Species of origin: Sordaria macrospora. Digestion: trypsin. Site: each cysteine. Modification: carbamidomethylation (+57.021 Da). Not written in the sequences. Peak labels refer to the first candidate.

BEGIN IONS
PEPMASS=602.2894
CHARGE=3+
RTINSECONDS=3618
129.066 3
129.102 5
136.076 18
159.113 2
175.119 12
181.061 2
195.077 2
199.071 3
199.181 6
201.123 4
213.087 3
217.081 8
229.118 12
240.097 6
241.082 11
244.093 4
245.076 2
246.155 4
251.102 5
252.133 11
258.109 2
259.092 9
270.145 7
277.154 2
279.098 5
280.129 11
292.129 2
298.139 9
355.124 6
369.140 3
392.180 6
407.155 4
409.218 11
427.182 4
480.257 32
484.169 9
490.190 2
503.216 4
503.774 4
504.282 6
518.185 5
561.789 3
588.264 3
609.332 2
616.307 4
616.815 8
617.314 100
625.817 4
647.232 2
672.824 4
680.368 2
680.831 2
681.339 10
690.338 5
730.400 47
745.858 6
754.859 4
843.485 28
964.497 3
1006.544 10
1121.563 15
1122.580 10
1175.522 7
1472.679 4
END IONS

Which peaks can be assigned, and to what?
175.119 y1 +R
246.155 y2 +A
409.218 y3 +Y
480.257 y4 +A
617.314 y5 +H
730.400 y6 +I
843.485 y7 +L
1006.544 y8 +Y
503.774 y8++
1121.563 y9 +D
199.071 b2 +[Gln->pyro-Glu]-QS
298.139 b3 +V
427.182 b4 +E
616.307 y10-H2O++
680.831 y11-H2O++
181.061 b2-H2O
280.129 b3-H2O
270.145 a3
201.123 int. VE-CO
229.118 int. VE
240.097 int. EQ-H2O
241.082 int. EE-H2O
244.093 int. QD
251.102 int. DY-CO
258.109 int. EQ
259.092 int. EE
277.154 int. YL
279.098 int. DY
392.180 int. DYL
407.155 int. QDY
136.076 imm(Y)

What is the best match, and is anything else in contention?
[Gln->pyro-Glu]-QSVEEQDYLIHAYAR
Posterior probability: 99%

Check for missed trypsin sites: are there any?
It has none.

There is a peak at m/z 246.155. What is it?
The peak at m/z 246.155 is the ion y2, which here means the last 2 residues (AR), charge 1+.

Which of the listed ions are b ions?
b2, b3 and b4.

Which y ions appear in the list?
y1, y2, y3, y4, y5, y6, y7, y8 and y9.